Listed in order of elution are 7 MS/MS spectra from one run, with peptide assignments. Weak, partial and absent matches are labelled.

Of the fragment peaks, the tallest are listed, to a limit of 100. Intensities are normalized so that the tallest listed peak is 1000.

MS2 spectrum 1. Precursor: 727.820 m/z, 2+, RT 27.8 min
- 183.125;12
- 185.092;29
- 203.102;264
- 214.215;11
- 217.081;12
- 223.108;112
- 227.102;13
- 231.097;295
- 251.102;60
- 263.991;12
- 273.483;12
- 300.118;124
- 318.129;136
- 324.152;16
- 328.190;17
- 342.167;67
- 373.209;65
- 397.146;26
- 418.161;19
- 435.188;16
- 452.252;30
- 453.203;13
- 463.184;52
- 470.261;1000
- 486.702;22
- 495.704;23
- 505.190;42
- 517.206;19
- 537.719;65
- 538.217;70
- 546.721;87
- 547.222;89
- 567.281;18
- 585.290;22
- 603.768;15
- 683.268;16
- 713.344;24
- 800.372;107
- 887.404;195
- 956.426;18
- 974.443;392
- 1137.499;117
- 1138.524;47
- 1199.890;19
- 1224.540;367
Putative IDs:
  TESYSSSQDPPEK (99%)
Modifications: none
Protein's organism: Homo sapiens
Peak assignments:
- 373.209: y3
- 470.261: y4
- 585.290: y5
- 713.344: y6
- 800.372: y7
- 887.404: y8
- 974.443: y9
- 1137.499: y10
- 1224.540: y11
- 231.097: b2
- 318.129: b3
- 452.252: y4-H2O
- 567.281: y5-H2O
- 956.426: y9-H2O
- 603.768: y11-H2O^2
- 300.118: b3-H2O
- 463.184: b4-H2O
- 203.102: a2
- 217.081: int ES
- 223.108: int SY-CO
- 227.102: int PE
- 251.102: int SY

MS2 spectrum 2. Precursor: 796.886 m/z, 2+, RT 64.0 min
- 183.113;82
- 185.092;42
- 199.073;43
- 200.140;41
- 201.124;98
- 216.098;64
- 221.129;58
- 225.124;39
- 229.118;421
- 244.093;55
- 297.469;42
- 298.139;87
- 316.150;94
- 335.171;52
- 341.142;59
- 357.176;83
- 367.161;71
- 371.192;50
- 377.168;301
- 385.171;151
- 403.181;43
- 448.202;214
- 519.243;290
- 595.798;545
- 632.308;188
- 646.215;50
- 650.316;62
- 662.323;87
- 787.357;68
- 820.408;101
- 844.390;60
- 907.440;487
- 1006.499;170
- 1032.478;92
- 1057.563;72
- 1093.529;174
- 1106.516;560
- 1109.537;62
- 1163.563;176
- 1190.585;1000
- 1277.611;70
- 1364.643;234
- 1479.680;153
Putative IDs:
  LDSSPSVSSTLAAKDD (99%)
Modifications: none
Protein's organism: Homo sapiens
Peak assignments:
- 377.168: y3
- 448.202: y4
- 519.243: y5
- 820.408: y8
- 907.440: y9
- 1006.499: y10
- 1093.529: y11
- 1190.585: y12
- 595.798: y12^2
- 1277.611: y13
- 1364.643: y14
- 1479.680: y15
- 229.118: b2
- 316.150: b3
- 403.181: b4
- 298.139: b3-H2O
- 385.171: b4-H2O
- 201.124: a2
- 185.092: int SP
- 200.140: int AK
- 371.192: int SPSV

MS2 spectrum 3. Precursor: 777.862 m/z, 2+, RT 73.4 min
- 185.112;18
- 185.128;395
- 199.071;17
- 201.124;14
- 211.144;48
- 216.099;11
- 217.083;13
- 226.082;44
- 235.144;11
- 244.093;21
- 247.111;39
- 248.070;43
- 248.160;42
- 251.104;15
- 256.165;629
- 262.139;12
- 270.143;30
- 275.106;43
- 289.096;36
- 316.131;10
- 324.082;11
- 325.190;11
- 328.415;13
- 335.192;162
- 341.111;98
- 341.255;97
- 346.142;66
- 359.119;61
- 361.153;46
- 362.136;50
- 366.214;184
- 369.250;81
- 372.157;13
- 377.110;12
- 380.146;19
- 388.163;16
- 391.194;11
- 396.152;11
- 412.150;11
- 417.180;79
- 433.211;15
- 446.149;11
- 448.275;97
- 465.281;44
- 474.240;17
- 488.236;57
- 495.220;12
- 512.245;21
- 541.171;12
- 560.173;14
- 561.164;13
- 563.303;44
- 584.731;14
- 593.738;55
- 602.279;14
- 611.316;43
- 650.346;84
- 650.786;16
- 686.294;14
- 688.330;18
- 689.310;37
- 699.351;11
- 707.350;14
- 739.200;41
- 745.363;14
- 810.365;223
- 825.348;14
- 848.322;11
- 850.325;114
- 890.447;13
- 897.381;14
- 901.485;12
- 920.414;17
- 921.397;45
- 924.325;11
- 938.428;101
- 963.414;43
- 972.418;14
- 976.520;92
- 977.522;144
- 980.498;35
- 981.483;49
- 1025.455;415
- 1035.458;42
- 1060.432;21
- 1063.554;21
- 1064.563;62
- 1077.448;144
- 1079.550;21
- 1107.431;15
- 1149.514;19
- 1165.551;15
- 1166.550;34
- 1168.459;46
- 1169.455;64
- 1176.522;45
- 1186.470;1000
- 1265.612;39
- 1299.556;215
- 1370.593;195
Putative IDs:
  ALAIC[+57.0215]SQ[+0.9840]C[+57.0215]SDISTK (99%)
Modifications: carbamidomethylation on C5, deamidation on Q7 and carbamidomethylation on C8
Protein's organism: Homo sapiens
Peak assignments:
- 248.160: y2
- 335.192: y3
- 448.275: y4
- 563.303: y5
- 810.365: y7
- 1186.470: y10
- 593.738: y10^2
- 1299.556: y11
- 1370.593: y12
- 185.128: b2
- 256.165: b3
- 369.250: b4
- 921.397: y8-H2O
- 1168.459: y10-H2O
- 1169.455: y10-NH3
- 584.731: y10-H2O^2
- 341.255: a4
- 199.071: int SQ[+0.9840]-H2O
- 201.124: int IS
- 217.083: int SQ[+0.9840]
- 248.070: int C[+57.0215]S
- 361.153: int IC[+57.0215]S
- 377.110: int C[+57.0215]SQ[+0.9840]

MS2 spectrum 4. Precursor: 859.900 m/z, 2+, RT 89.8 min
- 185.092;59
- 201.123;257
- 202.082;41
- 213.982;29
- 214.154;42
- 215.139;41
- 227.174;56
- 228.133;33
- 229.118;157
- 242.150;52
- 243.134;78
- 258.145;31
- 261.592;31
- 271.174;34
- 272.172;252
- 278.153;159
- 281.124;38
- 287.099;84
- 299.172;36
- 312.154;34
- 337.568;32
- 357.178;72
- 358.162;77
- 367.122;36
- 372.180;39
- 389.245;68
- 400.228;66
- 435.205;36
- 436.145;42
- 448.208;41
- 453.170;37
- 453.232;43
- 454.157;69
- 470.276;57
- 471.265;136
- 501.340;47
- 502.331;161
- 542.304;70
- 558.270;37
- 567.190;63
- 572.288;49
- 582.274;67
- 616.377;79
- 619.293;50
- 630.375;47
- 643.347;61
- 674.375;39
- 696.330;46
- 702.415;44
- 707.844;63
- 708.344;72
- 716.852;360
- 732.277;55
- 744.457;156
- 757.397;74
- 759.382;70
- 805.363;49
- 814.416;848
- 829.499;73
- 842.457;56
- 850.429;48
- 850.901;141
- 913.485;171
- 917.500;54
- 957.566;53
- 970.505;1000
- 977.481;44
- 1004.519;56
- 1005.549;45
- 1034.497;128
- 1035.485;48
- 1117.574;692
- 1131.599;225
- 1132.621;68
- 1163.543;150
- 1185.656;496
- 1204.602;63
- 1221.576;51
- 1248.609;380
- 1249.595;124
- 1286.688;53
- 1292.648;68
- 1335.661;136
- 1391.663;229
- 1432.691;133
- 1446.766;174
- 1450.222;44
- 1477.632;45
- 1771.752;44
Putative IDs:
  N[+0.9840]GNPSMFGVGNTAAQPR (60%)
  NGN[+0.9840]PSMFGVGNTAAQPR (35%)
Positional isomers that this scan does not fully resolve.
Protein's organism: Homo sapiens
Peak assignments under the best match:
- 272.172: y2
- 400.228: y3
- 471.265: y4
- 542.304: y5
- 643.347: y6
- 757.397: y7
- 814.416: y8
- 913.485: y9
- 970.505: y10
- 1117.574: y11
- 1248.609: y12
- 1335.661: y13
- 1432.691: y14
- 716.852: y14^2
- 287.099: b3
- 707.844: y14-H2O^2
- 708.344: y14-NH3^2
- 367.122: b4-NH3
- 453.170: b5-H2O
- 454.157: b5-NH3
- 850.901: prec-H2O^2
- 185.092: int PS
- 435.205: int MFGV
- 619.293: int PSMFGV

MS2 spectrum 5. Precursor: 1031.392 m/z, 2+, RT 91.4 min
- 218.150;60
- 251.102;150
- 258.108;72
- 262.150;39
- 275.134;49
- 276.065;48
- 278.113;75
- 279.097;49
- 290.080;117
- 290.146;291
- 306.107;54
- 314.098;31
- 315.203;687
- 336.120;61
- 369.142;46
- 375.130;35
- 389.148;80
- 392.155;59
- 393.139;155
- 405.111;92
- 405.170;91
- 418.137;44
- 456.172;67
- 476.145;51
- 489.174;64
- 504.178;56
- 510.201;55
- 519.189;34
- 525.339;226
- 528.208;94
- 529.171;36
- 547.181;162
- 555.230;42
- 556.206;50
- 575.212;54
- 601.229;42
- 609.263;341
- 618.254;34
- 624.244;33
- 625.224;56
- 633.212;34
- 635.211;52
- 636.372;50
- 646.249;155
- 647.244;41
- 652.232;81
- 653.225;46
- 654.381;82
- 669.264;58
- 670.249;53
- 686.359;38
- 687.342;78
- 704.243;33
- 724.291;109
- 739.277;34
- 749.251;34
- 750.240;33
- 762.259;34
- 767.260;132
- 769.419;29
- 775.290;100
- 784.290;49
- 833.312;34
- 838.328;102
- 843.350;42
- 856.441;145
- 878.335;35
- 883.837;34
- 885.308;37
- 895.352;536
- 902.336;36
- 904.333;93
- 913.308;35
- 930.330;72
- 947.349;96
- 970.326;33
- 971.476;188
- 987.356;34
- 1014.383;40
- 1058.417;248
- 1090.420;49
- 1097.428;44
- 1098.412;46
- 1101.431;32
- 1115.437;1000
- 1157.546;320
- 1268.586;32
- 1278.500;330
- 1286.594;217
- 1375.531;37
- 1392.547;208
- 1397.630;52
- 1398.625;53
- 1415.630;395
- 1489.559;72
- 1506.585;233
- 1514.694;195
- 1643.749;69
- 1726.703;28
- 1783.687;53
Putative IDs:
  DYGGYNNYGYGNDGFDDR (99%)
Modifications: none
Protein's organism: Homo sapiens
Peak assignments:
- 290.146: y2
- 405.170: y3
- 609.263: y5
- 724.291: y6
- 838.328: y7
- 895.352: y8
- 1058.417: y9
- 1115.437: y10
- 1278.500: y11
- 1392.547: y12
- 1506.585: y13
- 1783.687: y16
- 279.097: b2
- 336.120: b3
- 393.139: b4
- 556.206: b5
- 670.249: b6
- 784.290: b7
- 947.349: b8
- 878.335: y8-NH3
- 1097.428: y10-H2O
- 1098.412: y10-NH3
- 1375.531: y12-NH3
- 1489.559: y13-NH3
- 883.837: y16-NH3^2
- 375.130: b4-H2O
- 652.232: b6-H2O
- 653.225: b6-NH3
- 767.260: b7-NH3
- 930.330: b8-NH3
- 987.356: b9-NH3
- 251.102: a2
- 528.208: a5
- 278.113: int YN
- 392.155: int YNN

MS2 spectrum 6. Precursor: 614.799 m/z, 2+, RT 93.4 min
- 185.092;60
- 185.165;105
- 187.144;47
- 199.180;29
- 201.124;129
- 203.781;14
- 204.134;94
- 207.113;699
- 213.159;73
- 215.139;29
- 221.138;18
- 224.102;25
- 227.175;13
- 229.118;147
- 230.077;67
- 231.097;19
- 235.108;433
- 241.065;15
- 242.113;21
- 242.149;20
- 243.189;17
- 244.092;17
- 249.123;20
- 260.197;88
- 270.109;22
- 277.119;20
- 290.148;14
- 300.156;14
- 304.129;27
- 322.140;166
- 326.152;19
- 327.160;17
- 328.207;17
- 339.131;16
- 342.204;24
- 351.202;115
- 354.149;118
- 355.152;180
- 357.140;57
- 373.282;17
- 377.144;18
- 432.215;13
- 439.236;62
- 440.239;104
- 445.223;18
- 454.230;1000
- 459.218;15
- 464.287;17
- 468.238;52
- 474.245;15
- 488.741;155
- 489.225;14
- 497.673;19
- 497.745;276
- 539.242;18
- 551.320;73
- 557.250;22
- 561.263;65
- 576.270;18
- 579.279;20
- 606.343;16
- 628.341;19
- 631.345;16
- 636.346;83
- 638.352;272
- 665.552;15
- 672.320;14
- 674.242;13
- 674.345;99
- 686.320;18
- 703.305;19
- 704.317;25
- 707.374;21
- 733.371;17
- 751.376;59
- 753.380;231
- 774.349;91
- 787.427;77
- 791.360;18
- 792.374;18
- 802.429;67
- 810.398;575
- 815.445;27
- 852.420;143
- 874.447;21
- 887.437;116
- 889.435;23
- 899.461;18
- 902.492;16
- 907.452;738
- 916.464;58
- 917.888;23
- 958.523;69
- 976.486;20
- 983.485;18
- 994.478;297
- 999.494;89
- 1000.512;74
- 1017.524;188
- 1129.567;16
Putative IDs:
  SFSPGN[+0.9840]SSLFGK (99%)
Modifications: deamidation on N6
Protein's organism: Homo sapiens
Peak assignments:
- 204.134: y2
- 351.202: y3
- 464.287: y4
- 551.320: y5
- 638.352: y6
- 753.380: y7
- 810.398: y8
- 907.452: y9
- 454.230: y9^2
- 994.478: y10
- 497.745: y10^2
- 235.108: b2
- 322.140: b3
- 889.435: y9-H2O
- 445.223: y9-H2O^2
- 488.741: y10-H2O^2
- 304.129: b3-H2O
- 207.113: a2
- 185.092: int SP
- 201.124: int SL
- 224.102: int SPG-H2O
- 242.113: int SPG
- 270.109: int PGN[+0.9840]
- 357.140: int SPGN[+0.9840]

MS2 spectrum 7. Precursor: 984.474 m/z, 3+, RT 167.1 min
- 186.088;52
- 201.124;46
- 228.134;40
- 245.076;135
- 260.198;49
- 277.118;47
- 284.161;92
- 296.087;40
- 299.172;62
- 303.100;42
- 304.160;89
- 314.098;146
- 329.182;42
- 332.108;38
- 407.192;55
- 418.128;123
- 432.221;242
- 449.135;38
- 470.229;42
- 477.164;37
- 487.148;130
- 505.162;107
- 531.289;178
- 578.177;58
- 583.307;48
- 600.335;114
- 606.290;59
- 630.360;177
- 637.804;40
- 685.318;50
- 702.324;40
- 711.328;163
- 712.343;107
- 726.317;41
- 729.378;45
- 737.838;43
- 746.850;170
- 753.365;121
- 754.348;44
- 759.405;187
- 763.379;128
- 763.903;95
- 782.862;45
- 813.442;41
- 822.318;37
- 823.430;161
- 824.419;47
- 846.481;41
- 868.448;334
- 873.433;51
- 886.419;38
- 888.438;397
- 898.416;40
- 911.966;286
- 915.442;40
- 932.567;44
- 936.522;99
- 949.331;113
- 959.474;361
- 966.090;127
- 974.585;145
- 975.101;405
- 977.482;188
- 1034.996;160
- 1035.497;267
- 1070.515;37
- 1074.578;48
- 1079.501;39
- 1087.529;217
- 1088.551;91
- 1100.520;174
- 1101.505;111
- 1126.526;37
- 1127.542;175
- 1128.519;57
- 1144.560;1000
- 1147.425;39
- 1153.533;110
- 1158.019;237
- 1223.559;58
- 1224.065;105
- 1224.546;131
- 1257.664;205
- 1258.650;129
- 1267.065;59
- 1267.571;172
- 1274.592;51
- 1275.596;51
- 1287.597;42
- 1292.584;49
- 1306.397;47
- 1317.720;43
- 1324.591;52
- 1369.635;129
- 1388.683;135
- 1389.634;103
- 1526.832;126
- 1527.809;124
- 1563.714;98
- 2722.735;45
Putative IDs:
  STLANLEGEETFEAAMLGQAEEVVQER (99%)
Modifications: none
Protein's organism: Homo sapiens
Peak assignments:
- 304.160: y2
- 432.221: y3
- 531.289: y4
- 630.360: y5
- 759.405: y6
- 888.438: y7
- 959.474: y8
- 1087.529: y9
- 1144.560: y10
- 1257.664: y11
- 1388.683: y12
- 600.335: b6
- 729.378: b7
- 915.442: b9
- 1292.584: b12
- 1563.714: b15
- 1070.515: y9-NH3
- 1126.526: y10-H2O
- 1224.065: y22-H2O^2
- 1224.546: y22-NH3^2
- 284.161: b3-H2O
- 470.229: b5-NH3
- 583.307: b6-NH3
- 712.343: b7-NH3
- 898.416: b9-NH3
- 1127.542: b11-H2O
- 1128.519: b11-NH3
- 1274.592: b12-H2O
- 1275.596: b12-NH3
- 299.172: int LAN

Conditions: The specimen is from Homo sapiens. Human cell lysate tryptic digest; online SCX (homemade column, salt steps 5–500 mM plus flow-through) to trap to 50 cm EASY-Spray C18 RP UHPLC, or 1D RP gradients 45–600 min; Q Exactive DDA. The sample: run type: fraction series; material: cell lysate tryptic digest; method: 2D SCX-RP UHPLC-MS/MS, long gradients; fraction: SCX 10 mM salt step. The data were collected using HCD fragmentation.